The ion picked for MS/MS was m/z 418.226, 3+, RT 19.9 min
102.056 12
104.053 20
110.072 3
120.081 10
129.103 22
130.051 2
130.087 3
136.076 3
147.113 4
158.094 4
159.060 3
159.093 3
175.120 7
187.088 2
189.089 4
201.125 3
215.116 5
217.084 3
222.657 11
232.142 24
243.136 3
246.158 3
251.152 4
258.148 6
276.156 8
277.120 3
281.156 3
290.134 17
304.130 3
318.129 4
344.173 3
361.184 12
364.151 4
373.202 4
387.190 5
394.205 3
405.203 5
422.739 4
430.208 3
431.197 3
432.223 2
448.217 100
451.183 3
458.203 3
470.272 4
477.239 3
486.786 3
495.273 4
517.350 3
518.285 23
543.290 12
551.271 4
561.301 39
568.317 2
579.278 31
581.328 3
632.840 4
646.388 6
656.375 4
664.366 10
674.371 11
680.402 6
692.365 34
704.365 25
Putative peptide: KSSFELLSEGR - near certain
Formula: C54H89N15O19
Protein match: Electron transfer flavoprotein subunit alpha (DEACI_0460, A0A8S0WVS4)
Residues the ladder does not order: K1-E5
Annotated peaks:
m/z 448.217: y4
m/z 561.301: y5
m/z 692.365: b6
m/z 579.278: b5
m/z 232.142: y2
m/z 361.184: y3
m/z 102.056: imm(E)
m/z 543.290: y5-H2O
m/z 664.366: a6
m/z 120.081: imm(F)
m/z 175.120: y1
m/z 215.116: y2-NH3
m/z 387.190: int. LSEG
m/z 364.151: int. SFE
m/z 656.375: y6-H2O
m/z 158.094: y1-NH3
m/z 189.089: int. SE-CO
m/z 277.120: int. FE
m/z 201.125: int. LS
m/z 451.183: int. SSFE
m/z 243.136: int. EL
m/z 430.208: y4-H2O
m/z 217.084: int. SE
m/z 281.156: y5²⁺
m/z 477.239: int. SFEL
m/z 432.223: b4-H2O

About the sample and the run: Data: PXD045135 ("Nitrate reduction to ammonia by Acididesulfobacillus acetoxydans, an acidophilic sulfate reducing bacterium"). Source species: Acididesulfobacillus acetoxydans. Proteolysis was carried out with trypsin. Instrument: Orbitrap Exploris 480; fragmentation: HCD.